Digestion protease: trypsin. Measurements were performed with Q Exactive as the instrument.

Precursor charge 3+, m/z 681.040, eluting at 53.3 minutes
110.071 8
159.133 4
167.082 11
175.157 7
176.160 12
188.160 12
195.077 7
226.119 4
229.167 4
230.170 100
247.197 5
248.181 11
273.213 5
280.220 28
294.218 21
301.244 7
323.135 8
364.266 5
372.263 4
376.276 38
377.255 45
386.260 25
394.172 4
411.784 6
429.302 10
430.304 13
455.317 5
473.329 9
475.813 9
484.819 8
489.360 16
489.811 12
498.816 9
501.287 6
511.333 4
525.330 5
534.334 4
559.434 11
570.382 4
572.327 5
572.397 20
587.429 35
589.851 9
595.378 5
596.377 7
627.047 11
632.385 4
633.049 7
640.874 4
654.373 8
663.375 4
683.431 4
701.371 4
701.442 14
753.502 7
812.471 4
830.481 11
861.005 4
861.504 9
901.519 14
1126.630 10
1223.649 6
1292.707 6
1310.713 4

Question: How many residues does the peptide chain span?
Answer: A total of 11 residues.

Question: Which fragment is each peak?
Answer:
| m/z | ion |
|---|---|
| 230.170 | tag ion |
| 294.218 | b1²⁺ |
| 376.276 | y1 |
| 377.255 | b3-H3PO4²⁺ |
| 489.360 | y2 |
| 489.811 | b5-H3PO4²⁺ |
| 525.330 | b6-H3PO4²⁺ |
| 559.434 | a1 |
| 572.397 | y3-CH4SO |
| 587.429 | b1 |
| 589.851 | b7-H3PO4²⁺ |
| 654.373 | b8-H3PO4²⁺ |
| 701.442 | y4-CH4SO |
| 753.502 | b3-H3PO4 |
| 830.481 | y5-CH4SO |
| 901.519 | y6-CH4SO |
| 1126.630 | y8-CH4SO |

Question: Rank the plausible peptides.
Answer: [+229.1629]-K[+229.1629]PS[+79.9663]PQAEEM[+15.9949]LK[+229.1629] (confidence 99%)

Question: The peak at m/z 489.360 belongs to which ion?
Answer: m/z 489.360 = y2; the last 2 residues (LK), charge 1+.

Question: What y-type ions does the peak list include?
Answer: y1 and y2.